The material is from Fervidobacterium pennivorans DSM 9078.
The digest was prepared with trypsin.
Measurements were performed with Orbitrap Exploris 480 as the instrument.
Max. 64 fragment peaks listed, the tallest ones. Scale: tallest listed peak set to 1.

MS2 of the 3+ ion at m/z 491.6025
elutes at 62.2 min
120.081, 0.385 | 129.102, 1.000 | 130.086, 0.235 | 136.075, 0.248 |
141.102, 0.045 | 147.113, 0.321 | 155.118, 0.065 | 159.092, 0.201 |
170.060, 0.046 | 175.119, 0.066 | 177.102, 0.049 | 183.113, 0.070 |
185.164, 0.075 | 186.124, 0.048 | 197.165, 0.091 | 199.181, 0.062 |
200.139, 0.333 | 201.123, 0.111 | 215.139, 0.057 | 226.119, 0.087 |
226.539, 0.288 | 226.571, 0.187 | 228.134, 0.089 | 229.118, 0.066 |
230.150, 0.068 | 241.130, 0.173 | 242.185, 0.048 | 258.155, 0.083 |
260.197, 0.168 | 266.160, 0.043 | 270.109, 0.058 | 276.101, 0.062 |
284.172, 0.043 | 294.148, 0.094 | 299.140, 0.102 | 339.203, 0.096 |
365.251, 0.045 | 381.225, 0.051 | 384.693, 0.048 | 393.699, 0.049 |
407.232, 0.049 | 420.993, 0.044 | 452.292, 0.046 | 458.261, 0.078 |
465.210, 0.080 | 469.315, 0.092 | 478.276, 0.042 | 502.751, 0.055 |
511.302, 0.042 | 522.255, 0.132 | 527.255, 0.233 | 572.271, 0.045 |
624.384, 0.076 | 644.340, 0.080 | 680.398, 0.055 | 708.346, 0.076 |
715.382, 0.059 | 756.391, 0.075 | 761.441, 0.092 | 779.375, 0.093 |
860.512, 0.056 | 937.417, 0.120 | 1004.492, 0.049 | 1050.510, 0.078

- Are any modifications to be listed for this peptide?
  Yes, it carries oxidation on M11.

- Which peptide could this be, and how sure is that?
  NIKLPQAWDIM[+15.9949]K (confidence 0.99)

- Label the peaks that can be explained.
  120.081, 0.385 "unassigned" | 129.102, 1.000 "y1-H2O+" | 130.086, 0.235 "y1-NH3+" | 136.075, 0.248 "unassigned" |
141.102, 0.045 "unassigned" | 147.113, 0.321 "y1+" | 155.118, 0.065 "unassigned" | 159.092, 0.201 "immonium W" |
170.060, 0.046 "unassigned" | 175.119, 0.066 "unassigned" | 177.102, 0.049 "unassigned" | 183.113, 0.070 "unassigned" |
185.164, 0.075 "unassigned" | 186.124, 0.048 "unassigned" | 197.165, 0.091 "unassigned" | 199.181, 0.062 "unassigned" |
200.139, 0.333 "a2+" | 201.123, 0.111 "unassigned" | 215.139, 0.057 "unassigned" | 226.119, 0.087 "unassigned" |
226.539, 0.288 "unassigned" | 226.571, 0.187 "unassigned" | 228.134, 0.089 "b2+" | 229.118, 0.066 "unassigned" |
230.150, 0.068 "y2-CH4SO+" | 241.130, 0.173 "unassigned" | 242.185, 0.048 "unassigned" | 258.155, 0.083 "unassigned" |
260.197, 0.168 "unassigned" | 266.160, 0.043 "unassigned" | 270.109, 0.058 "unassigned" | 276.101, 0.062 "unassigned" |
284.172, 0.043 "unassigned" | 294.148, 0.094 "y2+" | 299.140, 0.102 "unassigned" | 339.203, 0.096 "b3-NH3+" |
365.251, 0.045 "unassigned" | 381.225, 0.051 "unassigned" | 384.693, 0.048 "unassigned" | 393.699, 0.049 "unassigned" |
407.232, 0.049 "y3+" | 420.993, 0.044 "unassigned" | 452.292, 0.046 "b4-NH3+" | 458.261, 0.078 "y4-CH4SO+" |
465.210, 0.080 "unassigned" | 469.315, 0.092 "b4+" | 478.276, 0.042 "unassigned" | 502.751, 0.055 "y8++" |
511.302, 0.042 "unassigned" | 522.255, 0.132 "y4+" | 527.255, 0.233 "unassigned" | 572.271, 0.045 "unassigned" |
624.384, 0.076 "unassigned" | 644.340, 0.080 "y5-CH4SO+" | 680.398, 0.055 "unassigned" | 708.346, 0.076 "y5+" |
715.382, 0.059 "y6-CH4SO+" | 756.391, 0.075 "unassigned" | 761.441, 0.092 "unassigned" | 779.375, 0.093 "y6+" |
860.512, 0.056 "unassigned" | 937.417, 0.120 "unassigned" | 1004.492, 0.049 "y8+" | 1050.510, 0.078 "unassigned"